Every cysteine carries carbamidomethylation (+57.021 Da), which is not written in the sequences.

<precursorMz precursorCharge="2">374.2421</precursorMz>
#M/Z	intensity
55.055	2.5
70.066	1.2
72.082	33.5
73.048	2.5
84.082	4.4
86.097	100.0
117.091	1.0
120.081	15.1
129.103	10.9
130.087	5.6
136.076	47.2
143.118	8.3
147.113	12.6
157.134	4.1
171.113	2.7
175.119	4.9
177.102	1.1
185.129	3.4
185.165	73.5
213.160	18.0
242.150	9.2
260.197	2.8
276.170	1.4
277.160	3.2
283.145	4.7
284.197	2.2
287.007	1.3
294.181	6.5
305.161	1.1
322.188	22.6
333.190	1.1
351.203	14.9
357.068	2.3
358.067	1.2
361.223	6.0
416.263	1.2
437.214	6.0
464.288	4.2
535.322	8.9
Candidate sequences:
* LVALGFK [weak]
* LVAIGFK [weak]
These differ only by I and L, which have the same mass.
Measured neutral mass: 746.470 Da
Peaks accounted for for the first candidate: immonium L/I (86.097) | a2+ (185.165) | immonium V (72.082) | b2+ (213.160) | immonium F (120.081) | y3+ (351.203) | y1+ (147.113) | y1-H2O+ (129.103) | int. ALG (242.150) | y5+ (535.322) | int. VA-CO (143.118) | y2+ (294.181) | y1-NH3+ (130.087) | immonium K-NH3 (84.082) | y4+ (464.288) | int. AL-CO (157.134) | int. AL (185.129) | int. VA (171.113) | b3+ (284.197) | y2-H2O+ (276.170) | y3-H2O+ (333.190)

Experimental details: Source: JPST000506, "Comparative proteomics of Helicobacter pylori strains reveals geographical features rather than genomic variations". Conditions of this sample: organism: Helicobacter pylori. The protease used was trypsin.